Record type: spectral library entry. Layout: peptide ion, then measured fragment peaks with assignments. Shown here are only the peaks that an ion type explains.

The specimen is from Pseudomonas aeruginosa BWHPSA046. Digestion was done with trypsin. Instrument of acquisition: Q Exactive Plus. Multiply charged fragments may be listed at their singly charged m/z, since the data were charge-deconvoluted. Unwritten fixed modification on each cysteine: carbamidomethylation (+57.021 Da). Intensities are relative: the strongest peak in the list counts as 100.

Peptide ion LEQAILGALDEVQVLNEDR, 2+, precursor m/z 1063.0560
175.120	14	y1
215.138	6	a2
228.135	19	internal VQ
243.135	14	b2
311.137	10	internal EQA-18
313.188	10	internal QAI
329.148	11	internal EQA
371.194	20	b3
442.231	49	b4
455.263	9	internal QVLN
527.319	8	a5
533.231	12	y4
537.306	10	b5-18
555.314	27	b5
646.321	14	y5
745.390	6	y6
873.445	13	y7
972.511	8	y8
1101.558	31	y9
1216.587	40	y10
1329.658	31	y11
1400.710	17	y12
1457.725	100	y13
1570.806	69	y14
1683.891	13	y15
How sure: confident